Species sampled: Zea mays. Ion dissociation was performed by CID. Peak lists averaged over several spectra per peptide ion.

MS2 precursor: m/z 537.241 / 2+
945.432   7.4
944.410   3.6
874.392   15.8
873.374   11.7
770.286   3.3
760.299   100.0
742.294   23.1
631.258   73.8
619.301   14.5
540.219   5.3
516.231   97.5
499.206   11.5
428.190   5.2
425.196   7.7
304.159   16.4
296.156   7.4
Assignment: EAIEDPDER
Chance of being right: 99%
Modified residues: none; Chemical formula: C43H68N12O20; Intensity explained: 90%; Backbone bonds with an ion: 6 of 8; Residues whose order the peaks leave open: P6-D7, E8-R9
Explained peaks:
945.432   7.4 ?
944.410   3.6 y8
874.392   15.8 ?
873.374   11.7 y7
770.286   3.3 ?
760.299   100.0 y6
742.294   23.1 y6-H2O
631.258   73.8 y5
619.301   14.5 ?
540.219   5.3 b5-H2O
516.231   97.5 y4
499.206   11.5 y4-NH3
428.190   5.2 y7-H2O(2+)
425.196   7.7 b4-H2O
304.159   16.4 y2
296.156   7.4 b3-H2O